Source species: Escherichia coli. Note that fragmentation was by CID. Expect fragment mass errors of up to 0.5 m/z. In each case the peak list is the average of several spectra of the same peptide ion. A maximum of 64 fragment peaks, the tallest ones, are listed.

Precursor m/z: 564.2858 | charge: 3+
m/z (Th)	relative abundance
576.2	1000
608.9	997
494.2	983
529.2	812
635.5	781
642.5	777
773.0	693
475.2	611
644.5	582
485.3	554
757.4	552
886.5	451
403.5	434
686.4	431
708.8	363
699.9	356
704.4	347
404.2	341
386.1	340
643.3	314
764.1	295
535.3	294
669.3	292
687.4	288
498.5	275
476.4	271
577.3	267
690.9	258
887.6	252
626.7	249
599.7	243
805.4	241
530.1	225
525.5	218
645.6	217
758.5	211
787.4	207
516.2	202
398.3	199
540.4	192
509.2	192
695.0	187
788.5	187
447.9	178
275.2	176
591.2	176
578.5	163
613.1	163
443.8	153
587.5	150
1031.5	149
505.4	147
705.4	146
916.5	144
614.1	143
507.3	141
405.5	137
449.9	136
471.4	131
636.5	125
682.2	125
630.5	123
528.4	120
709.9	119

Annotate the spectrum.
| m/z | ion |
|---|---|
| 275.2 | y2 |
| 398.3 | b3 |
| 403.5 | y7 2+ |
| 404.2 | y3 |
| 443.8 | b7 2+ |
| 475.2 | y4 |
| 494.2 | b8 2+ |
| 525.5 | y9 2+ |
| 529.2 | b4 |
| 530.1 | b4 M+1 |
| 576.2 | y5 |
| 577.3 | y5 M+1 |
| 608.9 | b10 2+ |
| 635.5 | b11-H2O 2+ |
| 642.5 | b5 |
| 644.5 | b11 2+ |
| 704.4 | y6 |
| 705.4 | y6 M+1 |
| 708.8 | b12 2+ |
| 757.4 | b6 |
| 758.5 | b6 M+1 |
| 764.1 | b13-H2O 2+ |
| 773.0 | b13 2+ |
| 805.4 | y7 |
| 886.5 | b7 |
| 887.6 | b7 M+1 |

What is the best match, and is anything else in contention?
RQLMLDETQTAEQK
Est. probability: 99%

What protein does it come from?
HTH-type transcriptional regulator YjdC (yjdC, P0ACU7), residues 65 to 78.

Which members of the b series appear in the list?
b3, b4, b5, b6, b7, b8, b10, b11, b12 and b13.

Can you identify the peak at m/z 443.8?
m/z 443.8: b7 2+, the first 7 residues (RQLMLDE), charge 2+.